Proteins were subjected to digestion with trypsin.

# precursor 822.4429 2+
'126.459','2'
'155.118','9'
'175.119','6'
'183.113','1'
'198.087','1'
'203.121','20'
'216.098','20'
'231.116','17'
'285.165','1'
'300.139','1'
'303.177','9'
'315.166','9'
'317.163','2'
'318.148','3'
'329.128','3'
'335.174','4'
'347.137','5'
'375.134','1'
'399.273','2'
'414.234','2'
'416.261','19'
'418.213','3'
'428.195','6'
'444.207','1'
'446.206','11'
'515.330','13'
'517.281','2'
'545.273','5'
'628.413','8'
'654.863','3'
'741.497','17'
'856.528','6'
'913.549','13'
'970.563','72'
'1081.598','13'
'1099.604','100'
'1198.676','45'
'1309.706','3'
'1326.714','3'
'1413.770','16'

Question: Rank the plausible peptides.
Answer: VMSQVEGGDLLVIQR
Match probability: 99%

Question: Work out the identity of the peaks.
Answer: 175.119 = y1, 303.177 = y2, 416.261 = y3, 515.330 = y4, 628.413 = y5, 741.497 = y6, 856.528 = y7, 913.549 = y8, 970.563 = y9, 1099.604 = y10, 1198.676 = y11, 1413.770 = y13, 231.116 = b2, 318.148 = b3, 446.206 = b4, 545.273 = b5, 285.165 = y2-H2O, 1081.598 = y10-H2O, 1309.706 = y12-NH3, 654.863 = y12-H2O 2+, 300.139 = b3-H2O, 428.195 = b4-H2O, 203.121 = a2, 418.213 = a4, 517.281 = a5, 198.087 = int(SQ-H2O), 216.098 = int(SQ), 315.166 = int(SQV), 329.128 = int(MSQ-H2O), 347.137 = int(MSQ), 444.207 = int(SQVE)

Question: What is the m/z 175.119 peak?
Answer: The ion y1 gives the peak at m/z 175.119; it corresponds to the last residue (R), charge 1+.

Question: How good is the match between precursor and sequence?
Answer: The expected m/z is 822.4429, making the error 0.0 ppm.